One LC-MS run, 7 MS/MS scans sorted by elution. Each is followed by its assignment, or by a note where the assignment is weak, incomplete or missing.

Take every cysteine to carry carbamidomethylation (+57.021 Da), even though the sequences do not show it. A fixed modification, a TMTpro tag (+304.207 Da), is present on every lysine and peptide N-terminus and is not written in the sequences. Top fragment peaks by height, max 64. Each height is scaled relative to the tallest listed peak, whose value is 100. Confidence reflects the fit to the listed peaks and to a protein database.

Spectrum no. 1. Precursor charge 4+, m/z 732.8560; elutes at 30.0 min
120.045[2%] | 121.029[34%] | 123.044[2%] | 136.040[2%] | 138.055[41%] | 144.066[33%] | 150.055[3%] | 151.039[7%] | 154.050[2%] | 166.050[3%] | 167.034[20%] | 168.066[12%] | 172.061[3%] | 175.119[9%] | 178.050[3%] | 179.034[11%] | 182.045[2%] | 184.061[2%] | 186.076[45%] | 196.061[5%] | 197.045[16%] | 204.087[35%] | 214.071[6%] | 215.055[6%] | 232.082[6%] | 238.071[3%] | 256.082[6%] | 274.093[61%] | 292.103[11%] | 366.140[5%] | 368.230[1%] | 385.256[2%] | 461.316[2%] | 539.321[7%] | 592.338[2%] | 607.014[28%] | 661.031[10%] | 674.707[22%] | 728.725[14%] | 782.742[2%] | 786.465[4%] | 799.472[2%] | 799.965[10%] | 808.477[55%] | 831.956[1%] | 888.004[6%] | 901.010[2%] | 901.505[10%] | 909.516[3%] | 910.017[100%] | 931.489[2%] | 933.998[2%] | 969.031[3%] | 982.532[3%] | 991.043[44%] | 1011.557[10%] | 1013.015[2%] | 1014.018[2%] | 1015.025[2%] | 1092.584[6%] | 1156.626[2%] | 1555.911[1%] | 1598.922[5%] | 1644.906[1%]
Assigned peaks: nothing assigned
Best hit: unidentified

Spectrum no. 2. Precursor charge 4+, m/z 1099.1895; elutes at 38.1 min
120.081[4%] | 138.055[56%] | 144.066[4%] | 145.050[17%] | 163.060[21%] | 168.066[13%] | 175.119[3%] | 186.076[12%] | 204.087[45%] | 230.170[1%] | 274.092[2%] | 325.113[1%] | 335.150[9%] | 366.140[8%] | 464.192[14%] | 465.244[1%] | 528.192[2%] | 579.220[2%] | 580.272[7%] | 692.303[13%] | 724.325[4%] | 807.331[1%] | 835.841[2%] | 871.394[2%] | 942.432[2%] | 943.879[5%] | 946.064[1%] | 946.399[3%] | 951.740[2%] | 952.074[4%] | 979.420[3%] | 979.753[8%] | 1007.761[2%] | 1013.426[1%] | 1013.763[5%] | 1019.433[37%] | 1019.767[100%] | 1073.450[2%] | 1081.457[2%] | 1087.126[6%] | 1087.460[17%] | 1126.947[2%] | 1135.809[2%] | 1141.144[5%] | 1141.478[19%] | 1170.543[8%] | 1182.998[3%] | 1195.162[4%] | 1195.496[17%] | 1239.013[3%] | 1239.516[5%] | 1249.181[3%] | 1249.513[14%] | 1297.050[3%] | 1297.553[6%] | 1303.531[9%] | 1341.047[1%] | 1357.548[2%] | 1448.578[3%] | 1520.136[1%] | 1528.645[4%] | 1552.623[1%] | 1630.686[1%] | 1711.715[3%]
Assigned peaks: 175.119 y1 +R, 335.150 y2 +C, 464.192 y3 +E, 579.220 y4 +D, 692.303 y5 +I, 807.331 y6 +D, 465.244 b1 +C, 580.272 b2 +D, 724.325 b4 +SG, 871.394 b5 +F, 942.432 b6 +A, 1170.543 b8 +LD, 1081.457 b16++, 138.055 HexNAc fragment oxonium, 144.066 HexNAc fragment oxonium, 168.066 HexNAc-2H2O oxonium, 186.076 HexNAc-H2O oxonium, 204.087 HexNAc oxonium, 366.140 HexHexNAc oxonium, 528.192 Hex2HexNAc oxonium, 951.740 Y0+++, 1019.433 Y1+++, 1087.126 Y2+++, 1141.144 Y3+++, 1195.162 Y4+++, 1249.181 Y5+++, 1528.645 Y1++, 120.081 imm F, 952.074 Y0+++ isotope, 1019.767 Y1+++ isotope, 1087.460 Y2+++ isotope, 1195.496 Y4+++ isotope
Best hit: CDSGFALDSEERN(HexNAc2Hex7)CTDIDECR (good, 90%)
Monoisotopic mass: 4392.7257 Da; Explained intensity: 73%; Bonds covered: 12 of 20; Protein's organism: Homo sapiens; Order not shown by the fragments: S3-G4, L7-D8, S9-T15

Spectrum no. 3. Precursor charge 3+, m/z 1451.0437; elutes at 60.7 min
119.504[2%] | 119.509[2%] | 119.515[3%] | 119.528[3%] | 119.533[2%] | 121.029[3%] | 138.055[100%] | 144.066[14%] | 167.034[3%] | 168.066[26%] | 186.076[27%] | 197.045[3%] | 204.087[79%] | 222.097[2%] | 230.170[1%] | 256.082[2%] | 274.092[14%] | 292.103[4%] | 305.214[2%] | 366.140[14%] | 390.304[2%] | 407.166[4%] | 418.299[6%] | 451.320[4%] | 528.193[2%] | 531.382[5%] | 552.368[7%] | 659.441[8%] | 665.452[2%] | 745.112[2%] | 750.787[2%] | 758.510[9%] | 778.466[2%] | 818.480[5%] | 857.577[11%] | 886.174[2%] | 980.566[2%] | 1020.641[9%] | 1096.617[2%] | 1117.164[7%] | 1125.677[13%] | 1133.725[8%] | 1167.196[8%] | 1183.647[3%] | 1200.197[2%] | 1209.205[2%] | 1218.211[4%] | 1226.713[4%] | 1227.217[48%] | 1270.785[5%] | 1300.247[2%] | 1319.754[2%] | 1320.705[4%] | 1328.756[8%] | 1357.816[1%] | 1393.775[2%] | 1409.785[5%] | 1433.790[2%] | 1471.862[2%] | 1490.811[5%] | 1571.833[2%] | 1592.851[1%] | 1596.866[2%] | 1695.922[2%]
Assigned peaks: 451.320 y1 +K, 552.368 y2 +T, 665.452 y3 +I, 980.566 y6 +SNN, 1393.775 y9 +YLH, 418.299 b1 +L, 531.382 b2 +L, 659.441 b3 +Q, 758.510 b4 +V, 857.577 b5 +V, 1020.641 b6 +Y, 1133.725 b7 +L, 1270.785 b8 +H, 1357.816 b9 +S, 1471.862 b10 +N, 390.304 a1, 138.055 HexNAc fragment oxonium, 144.066 HexNAc fragment oxonium, 168.066 HexNAc-2H2O oxonium, 186.076 HexNAc-H2O oxonium, 204.087 HexNAc oxonium, 274.092 NeuAc-H2O oxonium, 292.103 NeuAc oxonium, 366.140 HexHexNAc oxonium, 528.193 Hex2HexNAc oxonium, 750.787 Y0+++, 818.480 Y1+++, 886.174 Y2+++, 1125.677 Y0++, 1227.217 Y1++, 1300.247 Y1+Fuc++, 1328.756 Y2++, 1409.785 Y3++, 1490.811 Y4++, 1571.833 Y5++, 305.214 whole tag
Best hit: LLQVVYLHSNN(HexNAc5Hex4Fuc1NeuAc1)ITK (good, 90%)
Monoisotopic mass: 4350.1008 Da; Explained intensity: 85%; Bonds covered: 13 of 13; Protein's organism: Homo sapiens; Order not shown by the fragments: none

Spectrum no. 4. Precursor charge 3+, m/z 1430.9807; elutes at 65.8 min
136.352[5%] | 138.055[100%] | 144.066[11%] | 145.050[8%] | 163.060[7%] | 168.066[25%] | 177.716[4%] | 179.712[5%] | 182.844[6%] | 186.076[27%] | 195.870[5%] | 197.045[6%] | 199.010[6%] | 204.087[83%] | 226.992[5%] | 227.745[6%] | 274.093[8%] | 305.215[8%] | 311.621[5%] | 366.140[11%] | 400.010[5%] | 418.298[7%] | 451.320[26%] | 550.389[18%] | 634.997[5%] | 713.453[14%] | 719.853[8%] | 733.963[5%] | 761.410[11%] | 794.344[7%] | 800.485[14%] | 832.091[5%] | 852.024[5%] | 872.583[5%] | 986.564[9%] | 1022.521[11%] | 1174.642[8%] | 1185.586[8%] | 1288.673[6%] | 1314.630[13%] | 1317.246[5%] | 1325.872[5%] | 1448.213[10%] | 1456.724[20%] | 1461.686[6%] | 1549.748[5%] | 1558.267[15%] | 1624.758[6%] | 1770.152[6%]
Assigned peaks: 451.320 y1 +K, 550.389 y2 +V, 713.453 y3 +Y, 800.485 y4 +S, 986.564 y5 +W, 1174.642 y7 +ST, 418.298 b1 +I, 761.410 b4 +NND, 1022.521 b6 +FN, 1185.586 b7 +Y, 1314.630 b8 +E, 1461.686 b9 +F, 1624.758 b10 +Y, 138.055 HexNAc fragment oxonium, 144.066 HexNAc fragment oxonium, 168.066 HexNAc-2H2O oxonium, 186.076 HexNAc-H2O oxonium, 204.087 HexNAc oxonium, 366.140 HexHexNAc oxonium, 1456.724 Y0++, 1558.267 Y1++, 305.215 whole tag
Best hit: INNDFNYEFYN(HexNAc2Hex6)STWSYVK (good, 90%)
Monoisotopic mass: 4289.9071 Da; Explained intensity: 74%; Bonds covered: 13 of 17; Protein's organism: Homo sapiens; Order not shown by the fragments: N2-D4, F5-N6, S12-T13

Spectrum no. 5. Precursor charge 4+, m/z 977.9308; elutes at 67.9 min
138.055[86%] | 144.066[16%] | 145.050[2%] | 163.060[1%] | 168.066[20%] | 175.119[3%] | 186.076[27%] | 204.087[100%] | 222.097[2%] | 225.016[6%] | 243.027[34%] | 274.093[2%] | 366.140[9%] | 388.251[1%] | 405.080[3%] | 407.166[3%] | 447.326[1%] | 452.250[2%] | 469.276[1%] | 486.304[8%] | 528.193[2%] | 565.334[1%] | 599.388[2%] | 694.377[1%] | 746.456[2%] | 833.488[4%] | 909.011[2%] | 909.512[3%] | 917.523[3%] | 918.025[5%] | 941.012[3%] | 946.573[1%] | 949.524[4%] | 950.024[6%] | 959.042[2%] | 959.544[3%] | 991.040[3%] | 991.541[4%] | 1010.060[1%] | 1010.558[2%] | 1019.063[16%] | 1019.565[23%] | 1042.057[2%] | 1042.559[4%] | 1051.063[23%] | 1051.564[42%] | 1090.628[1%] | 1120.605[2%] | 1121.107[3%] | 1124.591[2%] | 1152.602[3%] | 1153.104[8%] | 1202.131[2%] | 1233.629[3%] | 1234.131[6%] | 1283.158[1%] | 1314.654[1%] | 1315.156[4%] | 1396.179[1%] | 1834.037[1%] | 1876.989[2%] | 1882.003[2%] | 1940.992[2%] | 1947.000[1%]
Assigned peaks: 175.119 y1 +R, 486.304 y4 +PTL, 599.388 y5 +L, 746.456 y6 +F, 833.488 y7 +S, 946.573 y8 +L, 1090.628 y10 +GS, 452.250 b1 +M(ox), 565.334 b2 +I, 694.377 b3 +E, 469.276 y4-NH3, 138.055 HexNAc fragment oxonium, 144.066 HexNAc fragment oxonium, 168.066 HexNAc-2H2O oxonium, 186.076 HexNAc-H2O oxonium, 204.087 HexNAc oxonium, 366.140 HexHexNAc oxonium, 528.193 Hex2HexNAc oxonium, 949.524 Y0++, 1051.063 Y1++, 1233.629 Y3++, 1314.654 Y4++, 950.024 Y0++ isotope, 1051.564 Y1++ isotope, 1234.131 Y3++ isotope, 1315.156 Y4++ isotope
Best hit: M(ox)IENGSLSFLPTLR plus an N-glycan near 2011 Da; its composition is open (good, 90%)

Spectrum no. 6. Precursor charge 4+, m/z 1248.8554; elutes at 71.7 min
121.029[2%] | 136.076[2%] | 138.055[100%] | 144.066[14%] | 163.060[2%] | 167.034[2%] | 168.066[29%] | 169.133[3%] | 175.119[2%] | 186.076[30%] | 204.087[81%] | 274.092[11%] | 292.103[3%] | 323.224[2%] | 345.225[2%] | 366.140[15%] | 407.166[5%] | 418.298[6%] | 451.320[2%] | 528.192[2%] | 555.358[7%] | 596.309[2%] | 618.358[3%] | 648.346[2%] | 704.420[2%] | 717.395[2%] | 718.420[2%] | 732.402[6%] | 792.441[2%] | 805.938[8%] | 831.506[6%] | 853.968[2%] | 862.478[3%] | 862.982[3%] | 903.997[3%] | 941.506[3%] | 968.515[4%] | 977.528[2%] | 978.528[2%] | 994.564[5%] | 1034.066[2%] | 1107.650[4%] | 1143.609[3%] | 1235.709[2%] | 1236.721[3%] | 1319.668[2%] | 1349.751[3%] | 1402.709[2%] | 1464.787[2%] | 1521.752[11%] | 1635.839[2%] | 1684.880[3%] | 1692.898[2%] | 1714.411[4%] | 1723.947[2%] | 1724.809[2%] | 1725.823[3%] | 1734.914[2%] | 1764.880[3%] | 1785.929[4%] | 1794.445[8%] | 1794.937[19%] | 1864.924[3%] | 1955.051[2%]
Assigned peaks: 175.119 y1 +R, 345.225 y3 +GL, 418.298 b1 +I, 555.358 b2 +H, 718.420 b3 +Y, 831.506 b4 +L, 994.564 b5 +Y, 1107.650 b6 +L, 1235.709 b7 +Q, 618.358 b7++, 1349.751 b8 +N, 732.402 b9++ +N, 805.938 b10++ +F, 1723.947 b11 +I, 862.478 b11++, 977.528 b13++ +TE, 1034.066 b14++ +L, 853.968 b11-NH3++, 903.997 b12-H2O++, 968.515 b13-H2O++, 138.055 HexNAc fragment oxonium, 144.066 HexNAc fragment oxonium, 168.066 HexNAc-2H2O oxonium, 186.076 HexNAc-H2O oxonium, 204.087 HexNAc oxonium, 366.140 HexHexNAc oxonium, 528.192 Hex2HexNAc oxonium, 1692.898 Y0++, 1794.445 Y1++, 136.076 imm Y, 862.982 b11++ isotope, 1236.721 b7 isotope, 1794.937 Y1++ isotope
Best hit: IHYLYLQNNFITELPVESFQNATGLR, glycosylated (about 1607 Da of glycan, composition uncertain), taking the precursor as the M+1 isotope peak (good, 90%)

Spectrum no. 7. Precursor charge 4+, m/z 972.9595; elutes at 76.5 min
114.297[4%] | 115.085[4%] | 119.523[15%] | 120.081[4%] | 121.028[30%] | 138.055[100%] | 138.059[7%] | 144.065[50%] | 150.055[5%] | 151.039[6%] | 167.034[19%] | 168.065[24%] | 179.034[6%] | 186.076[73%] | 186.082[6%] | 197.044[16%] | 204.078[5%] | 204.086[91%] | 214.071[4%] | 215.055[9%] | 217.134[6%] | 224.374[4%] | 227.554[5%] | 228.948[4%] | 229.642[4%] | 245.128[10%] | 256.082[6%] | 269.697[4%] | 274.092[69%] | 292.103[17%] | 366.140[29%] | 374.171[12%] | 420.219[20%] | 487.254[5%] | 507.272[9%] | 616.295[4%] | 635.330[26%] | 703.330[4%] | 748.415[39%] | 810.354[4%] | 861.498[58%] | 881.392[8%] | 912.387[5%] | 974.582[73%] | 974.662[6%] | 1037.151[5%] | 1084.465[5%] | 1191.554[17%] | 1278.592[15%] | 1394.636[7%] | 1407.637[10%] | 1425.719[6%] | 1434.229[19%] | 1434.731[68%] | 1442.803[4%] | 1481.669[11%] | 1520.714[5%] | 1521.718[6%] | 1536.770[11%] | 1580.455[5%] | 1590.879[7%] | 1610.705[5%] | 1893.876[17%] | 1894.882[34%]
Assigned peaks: 420.219 y4, 810.354 y8, 881.392 y9 +A, 1191.554 y12 +PNV, 1278.592 y13 +S, 1407.637 y14 +E, 1520.714 y15 +L, 1893.876 y18 +PFE, 507.272 b2 +SD, 635.330 b3 +Q, 748.415 b4 +L, 861.498 b5 +I, 974.582 b6 +L, 138.055 HexNAc fragment oxonium, 144.065 HexNAc fragment oxonium, 168.065 HexNAc-2H2O oxonium, 186.076 HexNAc-H2O oxonium, 204.086 HexNAc oxonium, 274.092 NeuAc-H2O oxonium, 292.103 NeuAc oxonium, 366.140 HexHexNAc oxonium, 1434.229 Y0++, 217.134 internal PF-CO, 245.128 internal PF, 374.171 internal PFE, 487.254 internal LPFE, 616.295 internal PFELE, 703.330 internal PFELES, 120.081 imm F, 1521.718 y15 isotope, 1894.882 y18 isotope
Best hit: SDQLILPFELESPNVATSSDSGTR and O-linked sugar of composition HexNAc2Hex2NeuAc1 (+1021.360 Da), position not fixed by the fragments (good, 90%)

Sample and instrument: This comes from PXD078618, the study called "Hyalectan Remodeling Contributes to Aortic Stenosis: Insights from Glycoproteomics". Taxonomy: Homo sapiens. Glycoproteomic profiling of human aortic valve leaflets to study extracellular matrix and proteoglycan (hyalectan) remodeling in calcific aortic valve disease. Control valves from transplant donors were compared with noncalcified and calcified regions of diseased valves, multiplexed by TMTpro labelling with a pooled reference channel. Guanidine HCl extracts of valve leaflets; reduction, alkylation, trypsin/LysC digestion, C18 cleanup, TMTpro 16plex labelling, HILIC-Z glycopeptide enrichment into 16 fractions; nanoLC C18 on Orbitrap Ascend with HCD-alt-EThcD. Protein digestion was performed with trypsin. Instrument and fragmentation method: Orbitrap Ascend, HCD.